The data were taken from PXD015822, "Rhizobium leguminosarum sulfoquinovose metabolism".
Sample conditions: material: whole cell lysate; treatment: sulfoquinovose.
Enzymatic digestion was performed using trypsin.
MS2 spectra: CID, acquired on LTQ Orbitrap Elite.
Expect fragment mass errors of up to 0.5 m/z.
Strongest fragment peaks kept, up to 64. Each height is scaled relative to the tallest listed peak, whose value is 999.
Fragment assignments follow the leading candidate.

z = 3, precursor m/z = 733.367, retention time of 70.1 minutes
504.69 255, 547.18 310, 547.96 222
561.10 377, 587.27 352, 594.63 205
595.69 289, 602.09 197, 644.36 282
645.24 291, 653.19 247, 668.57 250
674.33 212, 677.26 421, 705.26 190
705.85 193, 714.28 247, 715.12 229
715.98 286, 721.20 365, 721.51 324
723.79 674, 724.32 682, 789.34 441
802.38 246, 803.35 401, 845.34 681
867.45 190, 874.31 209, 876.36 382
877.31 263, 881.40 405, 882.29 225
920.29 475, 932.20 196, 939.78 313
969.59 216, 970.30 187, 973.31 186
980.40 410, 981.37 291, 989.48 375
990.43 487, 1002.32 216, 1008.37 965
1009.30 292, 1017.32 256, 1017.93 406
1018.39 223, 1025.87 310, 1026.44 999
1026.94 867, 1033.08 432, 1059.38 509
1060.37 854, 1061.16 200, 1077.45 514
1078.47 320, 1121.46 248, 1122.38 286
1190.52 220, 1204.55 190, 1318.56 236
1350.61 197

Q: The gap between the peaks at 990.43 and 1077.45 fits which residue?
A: Gap of 87.02 observed, consistent with residue mass 87.03 for serine (S).

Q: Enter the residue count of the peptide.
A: Peptide length = 19 residues.

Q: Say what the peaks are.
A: 587.27 [y5], 674.33 [y6], 789.34 [y7], 876.36 [y8], 990.43 [y9], 1077.45 [y10], 1190.52 [y11], 677.26 [y12 2+], 969.59 [y17 2+], 845.34 [b7], 1008.37 [b8], 504.69 [b8 2+], 1121.46 [b9], 561.10 [b9 2+], 705.26 [b12 2+], 920.29 [b16 2+], 1026.44 [b18 2+], 602.09 [b5-NH3], 714.28 [b6-H2O], 595.69 [y11 2+ or b10-H2O 2+], 877.31 [y8 isotope], 1009.30 [b8 isotope], 1078.47 [y10 isotope]

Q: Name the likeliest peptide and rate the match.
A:
* MEDKDIIYISNSDSVELVK: confident

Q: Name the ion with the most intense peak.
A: The annotation at m/z 1026.44 is b18 2+, which stands for the first 18 residues (MEDKDIIYISNSDSVELV), charge 2+.

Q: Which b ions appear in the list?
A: b7, b8, b9, b12, b16 and b18.

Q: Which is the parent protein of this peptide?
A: Polysaccharide export outer membrane protein (GGE66_005960, A0A7X0DY28, Rhizobium leguminosarum), residues 373 to 391 (other genes whose proteins hold it: 17).

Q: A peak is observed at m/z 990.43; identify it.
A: Peak at m/z 990.43, assigned y9: the last 9 residues (NSDSVELVK), charge 1+.